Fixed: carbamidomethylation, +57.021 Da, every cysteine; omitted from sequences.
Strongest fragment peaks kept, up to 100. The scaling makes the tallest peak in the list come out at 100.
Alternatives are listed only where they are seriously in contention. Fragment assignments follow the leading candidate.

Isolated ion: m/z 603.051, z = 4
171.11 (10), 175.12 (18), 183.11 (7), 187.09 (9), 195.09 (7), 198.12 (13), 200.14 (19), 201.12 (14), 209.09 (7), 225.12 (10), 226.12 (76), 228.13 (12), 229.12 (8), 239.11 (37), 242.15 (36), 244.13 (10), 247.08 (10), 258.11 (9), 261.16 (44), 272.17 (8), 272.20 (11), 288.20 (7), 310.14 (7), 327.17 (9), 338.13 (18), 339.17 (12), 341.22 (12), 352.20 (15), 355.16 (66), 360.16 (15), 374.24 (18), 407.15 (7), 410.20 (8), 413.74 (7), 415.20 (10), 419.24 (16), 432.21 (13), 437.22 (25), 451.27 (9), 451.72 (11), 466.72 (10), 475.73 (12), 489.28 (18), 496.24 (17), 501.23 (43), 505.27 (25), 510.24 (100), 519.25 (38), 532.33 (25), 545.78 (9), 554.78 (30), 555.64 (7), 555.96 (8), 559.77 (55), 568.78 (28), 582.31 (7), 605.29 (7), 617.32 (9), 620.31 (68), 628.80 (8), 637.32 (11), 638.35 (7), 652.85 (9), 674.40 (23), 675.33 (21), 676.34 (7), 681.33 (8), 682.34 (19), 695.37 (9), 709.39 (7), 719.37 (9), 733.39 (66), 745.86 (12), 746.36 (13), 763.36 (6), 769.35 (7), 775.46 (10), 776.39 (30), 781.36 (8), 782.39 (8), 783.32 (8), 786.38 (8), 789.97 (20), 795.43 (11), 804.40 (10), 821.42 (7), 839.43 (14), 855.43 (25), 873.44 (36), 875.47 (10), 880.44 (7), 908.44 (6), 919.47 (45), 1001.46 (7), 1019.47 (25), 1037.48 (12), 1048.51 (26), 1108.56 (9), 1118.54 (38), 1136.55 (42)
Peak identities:
HG internal	195.09
PQ-CO internal	198.12
IN-CO internal	200.14
LD-CO internal	201.12
PQ internal	226.12
IN internal	228.13
LD internal	229.12
b2	239.11
y2-NH3	244.13
DM internal	247.08
QE internal	258.11
y2	261.16
b3	352.20
PQE internal	355.16
y3	374.24
WLD internal	415.20
b8++	432.21
b4	451.27
y7-NH3++	451.72
b9-H2O++	466.72
b9++	475.73
b10-H2O++	510.24
b10++	519.25
b11-H2O++	559.77
b11++	568.78
b5	582.31
y5	620.31
y10-NH3++	628.80
y10++	637.32
b13++	681.33
b6	719.37
y6	733.39
b14++	745.86
b14++ M+1	746.36
b7	776.39
y7	919.47
b10-H2O	1019.47
b10	1037.48
y8	1048.51
a11	1108.56
b11-H2O	1118.54
b11	1136.55
Sequences that fit:
1. THLVMHGSSSVPQEWLDMINK [near certain]
Mods: none | Elemental formula: C105H165N29O32S2 | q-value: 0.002

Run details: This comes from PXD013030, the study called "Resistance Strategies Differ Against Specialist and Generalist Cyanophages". Sample details: organism: Synechococcus; treatment: cyanophage infection. The protease used was trypsin. The fragmentation method was HCD, and the measurements were made on Q Exactive.